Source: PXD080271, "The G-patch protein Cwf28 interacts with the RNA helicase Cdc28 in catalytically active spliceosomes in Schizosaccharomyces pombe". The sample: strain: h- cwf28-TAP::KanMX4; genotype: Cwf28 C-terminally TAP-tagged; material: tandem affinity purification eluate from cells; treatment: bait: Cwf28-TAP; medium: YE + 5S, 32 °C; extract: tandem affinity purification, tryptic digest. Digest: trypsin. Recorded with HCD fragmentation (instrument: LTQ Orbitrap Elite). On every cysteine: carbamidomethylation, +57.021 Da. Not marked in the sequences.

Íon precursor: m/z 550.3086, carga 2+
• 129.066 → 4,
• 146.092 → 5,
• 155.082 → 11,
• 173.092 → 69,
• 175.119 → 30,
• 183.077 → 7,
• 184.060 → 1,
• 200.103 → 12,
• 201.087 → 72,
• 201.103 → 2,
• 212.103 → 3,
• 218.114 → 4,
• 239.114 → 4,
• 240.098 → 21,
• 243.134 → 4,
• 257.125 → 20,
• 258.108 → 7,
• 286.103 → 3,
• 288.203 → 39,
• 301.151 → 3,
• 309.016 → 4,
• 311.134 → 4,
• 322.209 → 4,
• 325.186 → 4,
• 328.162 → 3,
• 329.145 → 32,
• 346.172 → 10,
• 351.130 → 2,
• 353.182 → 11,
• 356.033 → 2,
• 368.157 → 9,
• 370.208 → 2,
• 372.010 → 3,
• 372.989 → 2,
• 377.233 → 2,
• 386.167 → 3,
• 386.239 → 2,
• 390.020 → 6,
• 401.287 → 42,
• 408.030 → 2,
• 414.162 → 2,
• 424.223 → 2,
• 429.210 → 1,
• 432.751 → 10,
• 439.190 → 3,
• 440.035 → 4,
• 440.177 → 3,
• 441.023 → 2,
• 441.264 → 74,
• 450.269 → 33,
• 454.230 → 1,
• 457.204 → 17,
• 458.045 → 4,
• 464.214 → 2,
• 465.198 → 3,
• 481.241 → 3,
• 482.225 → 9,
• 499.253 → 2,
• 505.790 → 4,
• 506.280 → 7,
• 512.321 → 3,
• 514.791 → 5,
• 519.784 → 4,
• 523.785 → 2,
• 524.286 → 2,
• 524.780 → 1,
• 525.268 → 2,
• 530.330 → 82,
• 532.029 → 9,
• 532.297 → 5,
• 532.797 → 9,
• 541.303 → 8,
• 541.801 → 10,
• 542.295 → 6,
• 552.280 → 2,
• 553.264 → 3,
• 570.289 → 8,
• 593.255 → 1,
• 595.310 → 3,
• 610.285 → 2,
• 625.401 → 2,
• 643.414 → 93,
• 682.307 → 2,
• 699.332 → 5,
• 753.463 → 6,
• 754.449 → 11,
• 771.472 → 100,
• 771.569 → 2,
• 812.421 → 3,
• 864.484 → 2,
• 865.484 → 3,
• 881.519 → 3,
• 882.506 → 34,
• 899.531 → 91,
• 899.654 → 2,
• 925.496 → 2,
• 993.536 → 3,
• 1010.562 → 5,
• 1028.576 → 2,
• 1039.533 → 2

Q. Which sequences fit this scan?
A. AQ[Deamidated]QQLEILR
Estimated confidence: 0.99

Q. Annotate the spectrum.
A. 173.092 a2; 175.119 y1; 183.077 b2-18; 184.060 b2-17; 201.087 b2; 243.134 internal LE; 257.125 internal QQ; 258.108 internal Q[Deamidated]Q; 288.203 y2; 301.151 a3; 311.134 b3-18; 322.209 y5^2+; 329.145 b3; 370.208 internal QQL; 377.233 y6-18^2+; 386.167 internal Q[Deamidated]QQ; 386.239 y6^2+; 401.287 y3; 429.210 a4; 439.190 b4-18; 440.177 b4-17; 441.264 y7-18^2+; 450.269 y7^2+; 457.204 b4; 499.253 internal Q[Deamidated]QQL; 505.790 y8-18^2+; 506.280 y8-17^2+; 512.321 y4-18; 514.791 y8^2+; 530.330 y4; 541.303 prec-18^2+; 541.801 prec-17^2+; 542.295 a5; 552.280 b5-18; 553.264 b5-17; 570.289 b5; 625.401 y5-18; 643.414 y5; 682.307 b6-17; 699.332 b6; 753.463 y6-18; 754.449 y6-17; 771.472 y6; 812.421 b7; 881.519 y7-18; 882.506 y7-17; 899.531 y7; 925.496 b8; 1010.562 y8-18; 1028.576 y8

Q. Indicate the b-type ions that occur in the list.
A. b2, b3, b4, b5, b6, b7 and b8.

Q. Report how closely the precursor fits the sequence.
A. The error is -0.6 ppm, given a calculated m/z of 550.3089.

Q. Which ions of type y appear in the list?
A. y1, y2, y3, y4, y5, y6, y7 and y8.